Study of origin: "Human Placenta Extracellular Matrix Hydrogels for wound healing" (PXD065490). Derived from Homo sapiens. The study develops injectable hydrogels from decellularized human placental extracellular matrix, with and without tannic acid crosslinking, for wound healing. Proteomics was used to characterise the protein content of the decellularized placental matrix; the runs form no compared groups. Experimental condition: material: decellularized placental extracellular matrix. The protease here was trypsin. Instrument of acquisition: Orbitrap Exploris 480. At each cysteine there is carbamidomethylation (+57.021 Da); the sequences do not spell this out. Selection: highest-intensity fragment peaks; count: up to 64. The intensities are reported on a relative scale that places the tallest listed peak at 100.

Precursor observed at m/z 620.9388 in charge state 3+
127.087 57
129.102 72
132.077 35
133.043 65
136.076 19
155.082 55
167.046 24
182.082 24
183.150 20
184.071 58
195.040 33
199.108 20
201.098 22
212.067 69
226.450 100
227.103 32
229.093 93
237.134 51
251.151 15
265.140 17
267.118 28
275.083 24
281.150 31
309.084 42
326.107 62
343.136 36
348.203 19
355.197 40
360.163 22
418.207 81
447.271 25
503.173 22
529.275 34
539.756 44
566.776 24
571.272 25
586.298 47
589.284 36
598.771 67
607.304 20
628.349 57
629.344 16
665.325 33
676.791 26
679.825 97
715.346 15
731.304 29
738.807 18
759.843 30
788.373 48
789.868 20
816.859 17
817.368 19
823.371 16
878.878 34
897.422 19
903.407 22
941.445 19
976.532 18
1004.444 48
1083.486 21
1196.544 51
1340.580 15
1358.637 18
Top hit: NNNCPEKTDCPIHVY - firm, 99%
Modified residues: only the fixed ones
Molecular formula: C77H117N23O27S2
Precursor error: +0.8 ppm
Matched intensity: 45%
Bond coverage: 11 of 14
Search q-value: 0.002
Protein match: Collagen alpha-2(VI) chain (COL6A2, P12110)
Protein positions: 34-48
Taxon: Homo sapiens
Termini: one end was not made by the enzyme
Peak identities: [(182.082, "y1"), (281.150, "y2"), (418.207, "y3"), (628.349, "y5"), (788.373, "y6"), (903.407, "y7"), (1004.444, "y8"), (566.776, "y9(2+)"), (1358.637, "y11"), (679.825, "y11(2+)"), (759.843, "y12(2+)"), (816.859, "y13(2+)"), (229.093, "b2"), (343.136, "b3"), (503.173, "b4"), (212.067, "b2-17"), (326.107, "b3-17"), (201.098, "a2"), (348.203, "int. PIH"), (355.197, "int. PEK"), (447.271, "int. PIHV"), (571.272, "int. PEKTD"), (731.304, "int. PEKTDC"), (133.043, "imm(C(cam))"), (136.076, "imm(Y)"), (817.368, "y13(2+) isotope")]